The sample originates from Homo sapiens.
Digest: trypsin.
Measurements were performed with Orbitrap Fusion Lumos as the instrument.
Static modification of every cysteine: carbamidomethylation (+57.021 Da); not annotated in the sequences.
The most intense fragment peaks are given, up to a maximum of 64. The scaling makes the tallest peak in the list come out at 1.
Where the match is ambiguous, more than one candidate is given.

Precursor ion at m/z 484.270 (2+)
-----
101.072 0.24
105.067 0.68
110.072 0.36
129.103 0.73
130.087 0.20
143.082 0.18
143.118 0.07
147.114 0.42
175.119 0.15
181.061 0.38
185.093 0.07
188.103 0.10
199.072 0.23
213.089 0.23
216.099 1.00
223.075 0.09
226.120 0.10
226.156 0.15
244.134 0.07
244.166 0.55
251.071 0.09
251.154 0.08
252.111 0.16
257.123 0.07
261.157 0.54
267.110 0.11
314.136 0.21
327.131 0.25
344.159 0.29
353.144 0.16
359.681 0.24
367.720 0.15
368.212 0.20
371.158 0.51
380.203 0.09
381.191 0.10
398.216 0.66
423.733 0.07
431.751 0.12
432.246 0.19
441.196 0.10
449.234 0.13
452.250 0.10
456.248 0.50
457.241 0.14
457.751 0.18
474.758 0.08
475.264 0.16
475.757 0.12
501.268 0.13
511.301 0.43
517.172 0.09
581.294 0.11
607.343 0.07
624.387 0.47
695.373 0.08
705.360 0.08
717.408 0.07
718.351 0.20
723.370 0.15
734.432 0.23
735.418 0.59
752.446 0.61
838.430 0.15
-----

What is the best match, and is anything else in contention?
SQQLLHNK 0.99

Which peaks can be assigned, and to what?
immonium Q at 101.07 | immonium H at 110.07 | y1-H2O at 129.10 | y1-NH3 at 130.09 | y1 at 147.11 | a2 at 188.10 | b2-NH3 at 199.07 | b2 at 216.10 | internal LH at 251.15 | internal HN at 252.11 | y2 at 261.16 | b3-NH3 at 327.13 | b3 at 344.16 | y6-NH3++ at 368.21 | y3-H2O at 380.20 | y3-NH3 at 381.19 | y3 at 398.22 | y7-NH3++ at 432.25 | b4 at 457.24 | precursor-H2O++ at 475.26 | precursor-NH3++ at 475.76 | y4 at 511.30 | y5 at 624.39 | y6-NH3 at 735.42 | y6 at 752.45

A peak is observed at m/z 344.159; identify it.
The annotation at m/z 344.159 is b3, which stands for the first 3 residues (SQQ), charge 1+.